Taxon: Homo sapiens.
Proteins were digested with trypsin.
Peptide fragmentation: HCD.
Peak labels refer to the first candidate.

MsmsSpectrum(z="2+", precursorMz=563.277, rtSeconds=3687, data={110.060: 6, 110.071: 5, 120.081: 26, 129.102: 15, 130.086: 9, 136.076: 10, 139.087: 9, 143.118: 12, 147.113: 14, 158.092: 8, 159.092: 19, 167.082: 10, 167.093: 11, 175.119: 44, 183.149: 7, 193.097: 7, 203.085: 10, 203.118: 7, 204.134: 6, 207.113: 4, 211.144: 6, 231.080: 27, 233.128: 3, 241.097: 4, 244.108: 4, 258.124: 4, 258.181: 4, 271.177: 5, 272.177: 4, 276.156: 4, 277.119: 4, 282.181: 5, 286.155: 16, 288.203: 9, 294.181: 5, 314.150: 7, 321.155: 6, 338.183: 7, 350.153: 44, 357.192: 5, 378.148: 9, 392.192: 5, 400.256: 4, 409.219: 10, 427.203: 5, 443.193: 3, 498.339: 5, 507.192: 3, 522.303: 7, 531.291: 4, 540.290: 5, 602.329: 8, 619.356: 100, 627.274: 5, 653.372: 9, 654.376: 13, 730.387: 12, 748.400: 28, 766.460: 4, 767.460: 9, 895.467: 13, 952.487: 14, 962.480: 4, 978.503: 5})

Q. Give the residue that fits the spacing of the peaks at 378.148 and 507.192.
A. Peak-to-peak difference 129.044; matches glutamate (E), residue mass 129.043.

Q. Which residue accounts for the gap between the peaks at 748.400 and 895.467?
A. The spacing comes out at 147.067. That corresponds to phenylalanine (F), residue mass 147.068.

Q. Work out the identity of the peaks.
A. 175.119 y1+ +R, 338.183 y2+ +Y, 409.219 y3+ +A, 522.303 y4+ +L, 619.356 y5+ +P, 748.400 y6+ +E, 895.467 y7+ +F, 952.487 y8+ +G, 231.080 b2+ +[+42.0106]-MG, 378.148 b3+ +F, 507.192 b4+ +E, 158.092 y1-NH3+, 321.155 y2-NH3+, 392.192 y3-NH3+, 602.329 y5-NH3+, 730.387 y6-H2O+, 203.085 a2+, 350.153 a3+, 183.149 internal-PL-CO, 211.144 internal-PL, 277.119 internal-FE, 282.181 internal-PLA, 120.081 immonium F, 136.076 immonium Y

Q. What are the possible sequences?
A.
1. [+42.0106]-MGFEPLAYR (prob. 99%)

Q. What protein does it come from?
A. 4-hydroxyphenylpyruvate dioxygenase (HPD, P32754), residues 40 to 48.

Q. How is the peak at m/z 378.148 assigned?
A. mz=378.148; ion=b3+; description=the first 3 residues (MGF), charge 1+

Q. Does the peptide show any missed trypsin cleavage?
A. No, none.